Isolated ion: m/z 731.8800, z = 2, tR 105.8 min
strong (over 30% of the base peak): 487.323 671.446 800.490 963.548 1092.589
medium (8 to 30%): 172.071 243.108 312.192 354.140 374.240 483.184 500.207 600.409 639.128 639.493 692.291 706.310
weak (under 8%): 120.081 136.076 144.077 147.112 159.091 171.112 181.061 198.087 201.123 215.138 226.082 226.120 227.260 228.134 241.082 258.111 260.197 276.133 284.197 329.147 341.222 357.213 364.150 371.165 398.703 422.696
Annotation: 147.112 y1 +K | 260.197 y2 +I | 374.240 y3 +N | 487.323 y4 +L | 600.409 y5 +L | 671.446 y6 +A | 800.490 y7 +E | 963.548 y8 +Y | 1092.589 y9 +E | 172.071 b1 +[+43.0058]-Q | 243.108 b2 +A | 371.165 b3 +Q | 500.207 b4 +E | 357.213 y3-17 | 226.082 b2-17 | 354.140 b3-17 | 483.184 b4-17 | 144.077 a1 | 228.134 int LN | 329.147 int AQE | 364.150 int YEA | 136.076 immonium Y
Assignment: [+43.0058]-QAQEYEALLNIK (85%)
Modified residues: carbamylation on the N-terminus; Calculated mass: 1461.7464 Da; Mass error: -0.6 ppm; Explained intensity: 83%; Cleavages seen: 11 of 11; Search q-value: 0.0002; Source protein: Keratin, type I cytoskeletal 18 (KRT18, P05783); Protein positions: 359-370; Protein's organism: Homo sapiens; Order taken from the database: none

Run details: Sample origin: Homo sapiens. Conditions of this sample: clinical group: ovarian cancer metastasis; extract: ECM enrichment, urea solubilization, trypsin digest. Digest: trypsin. Instrument | Q Exactive.